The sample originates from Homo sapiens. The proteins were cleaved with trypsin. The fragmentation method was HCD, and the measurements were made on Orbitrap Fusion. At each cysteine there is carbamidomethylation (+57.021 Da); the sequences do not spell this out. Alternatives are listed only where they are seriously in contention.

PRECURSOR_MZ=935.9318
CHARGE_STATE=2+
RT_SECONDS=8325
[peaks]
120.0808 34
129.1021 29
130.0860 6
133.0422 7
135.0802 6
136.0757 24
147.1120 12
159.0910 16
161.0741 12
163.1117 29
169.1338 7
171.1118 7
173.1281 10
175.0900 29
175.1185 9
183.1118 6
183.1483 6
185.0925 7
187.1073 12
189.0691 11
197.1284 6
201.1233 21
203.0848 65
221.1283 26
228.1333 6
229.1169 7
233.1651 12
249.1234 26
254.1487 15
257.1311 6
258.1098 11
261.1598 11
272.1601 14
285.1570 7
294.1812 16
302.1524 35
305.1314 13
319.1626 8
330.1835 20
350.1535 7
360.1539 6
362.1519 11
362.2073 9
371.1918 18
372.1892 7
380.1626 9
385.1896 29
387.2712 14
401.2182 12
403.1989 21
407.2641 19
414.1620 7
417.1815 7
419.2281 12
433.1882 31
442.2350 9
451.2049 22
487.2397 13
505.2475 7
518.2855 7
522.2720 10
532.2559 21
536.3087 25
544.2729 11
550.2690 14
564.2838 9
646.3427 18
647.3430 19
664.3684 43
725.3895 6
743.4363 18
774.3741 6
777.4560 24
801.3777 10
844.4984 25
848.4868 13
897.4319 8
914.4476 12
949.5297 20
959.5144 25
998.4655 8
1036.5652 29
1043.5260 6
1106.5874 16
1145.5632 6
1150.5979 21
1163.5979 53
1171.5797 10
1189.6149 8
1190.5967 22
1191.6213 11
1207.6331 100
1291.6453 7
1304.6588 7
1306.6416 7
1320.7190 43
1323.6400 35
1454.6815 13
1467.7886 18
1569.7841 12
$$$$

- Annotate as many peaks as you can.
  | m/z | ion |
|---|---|
| 175.1185 | y1 +R |
| 387.2712 | y3 +VI |
| 743.4363 | y7 |
| 844.4984 | y8 +T |
| 959.5144 | y9 +D |
| 1106.5874 | y10 +F |
| 1163.5979 | y11 +G |
| 1323.6400 | y12 +C |
| 1454.6815 | y13 +M |
| 189.0691 | b2 +GM |
| 302.1524 | b3 +L |
| 417.1815 | b4 +D |
| 161.0741 | a2 |
| 120.0808 | F immonium |
| 133.0422 | C(cam) immonium |

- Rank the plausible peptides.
  GMLDMCGFDTGALDVIR
P(correct): 0.99
Runners-up: none in contention

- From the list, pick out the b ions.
  b2, b3 and b4.

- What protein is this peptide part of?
  RNA-binding protein RO60 (RO60, P10155), residues 515 to 531.

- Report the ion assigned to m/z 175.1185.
  m/z 175.1185 represents y1, namely the last residue (R), charge 1+.

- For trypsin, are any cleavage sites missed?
  No missed cleavages.